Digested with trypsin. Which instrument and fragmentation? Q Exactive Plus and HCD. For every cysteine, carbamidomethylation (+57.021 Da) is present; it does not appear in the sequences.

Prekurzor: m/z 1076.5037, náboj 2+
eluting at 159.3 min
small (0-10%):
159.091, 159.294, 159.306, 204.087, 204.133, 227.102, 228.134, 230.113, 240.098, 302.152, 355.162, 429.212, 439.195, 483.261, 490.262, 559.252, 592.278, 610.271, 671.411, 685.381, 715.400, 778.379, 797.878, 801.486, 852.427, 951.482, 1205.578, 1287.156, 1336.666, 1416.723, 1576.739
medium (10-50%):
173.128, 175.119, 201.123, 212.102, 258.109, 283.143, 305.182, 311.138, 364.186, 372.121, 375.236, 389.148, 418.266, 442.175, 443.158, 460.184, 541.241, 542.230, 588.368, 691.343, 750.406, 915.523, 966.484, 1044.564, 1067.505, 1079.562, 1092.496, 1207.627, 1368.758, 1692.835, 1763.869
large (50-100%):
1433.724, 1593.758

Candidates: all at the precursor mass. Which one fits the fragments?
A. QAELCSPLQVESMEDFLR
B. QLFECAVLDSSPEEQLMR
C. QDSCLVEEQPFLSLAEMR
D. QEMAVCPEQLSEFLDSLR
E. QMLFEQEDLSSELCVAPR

D: QEMAVCPEQLSEFLDSLR. Matches (b and y ions) = 1 for A, 1 for B, 1 for C, 16 for D and 2 for E.

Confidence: secure, 99%
Fragment annotation:
173.128  internal LS-CO
175.119  y1
201.123  internal LS
227.102  internal PE
230.113  a2
240.098  b2-H2O
258.109  b2
302.152  internal MAV
355.162  internal PEQ
372.121  b3-NH3
375.236  y3
389.148  b3
442.175  b4-H2O
443.158  b4-NH3
460.184  b4
490.262  y4
541.241  b5-H2O
542.230  b5-NH3
559.252  b5
750.406  y6
966.484  y8
1067.505  precursor-H2O^2+
1079.562  y9
1207.627  y10
1336.666  y11
1433.724  y12
1576.739  y13-NH3
1593.758  y13
1692.835  y14
1763.869  y15